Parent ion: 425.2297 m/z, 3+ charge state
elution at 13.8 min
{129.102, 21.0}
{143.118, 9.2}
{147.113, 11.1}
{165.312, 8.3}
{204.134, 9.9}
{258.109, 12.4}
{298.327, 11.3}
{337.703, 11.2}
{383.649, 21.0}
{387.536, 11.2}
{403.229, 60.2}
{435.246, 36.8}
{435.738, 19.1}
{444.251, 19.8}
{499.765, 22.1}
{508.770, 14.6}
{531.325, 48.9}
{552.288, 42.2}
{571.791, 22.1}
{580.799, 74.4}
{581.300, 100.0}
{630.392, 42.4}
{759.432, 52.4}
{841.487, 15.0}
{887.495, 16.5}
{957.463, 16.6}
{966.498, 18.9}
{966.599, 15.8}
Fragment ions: y1 +K (147.113) | y2 +G (204.134) | y4 +AQ (403.229) | y5 +K (531.325) | y6 +V (630.392) | y7 +E (759.432) | y8 +Q (887.495) | y8++ (444.251) | y9++ +E (508.770) | y10++ +S (552.288) | y11++ +G (580.799) | y11+++ (387.536) | y1-H2O (129.102) | y8-H2O++ (435.246) | y8-NH3++ (435.738) | y9-H2O++ (499.765) | y11-H2O++ (571.791) | a2 (143.118) | EQ internal (258.109) | y11++ isotope (581.300)
Matches: {"LGSEQEVKAQGK": "confident, 99%"}
Modified residues: none | Elemental formula: C53H92N16O20 | Calculated mass: 1272.6674 Da | Mass error: -0.1 ppm | Intensity explained: 85% | Cleavages seen: 10 of 11 | Source protein: Obg-like ATPase 1 (SS50377_15074, V6LW64) | Measured neutral mass: 1272.667 Da | Order taken from the database: A9-Q10

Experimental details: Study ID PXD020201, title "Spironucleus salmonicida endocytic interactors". Source species: Spironucleus salmonicida. The sample: extract: native anti-HA co-immunoprecipitation eluate. The proteins were cleaved with trypsin. Data acquired on Orbitrap Fusion Lumos.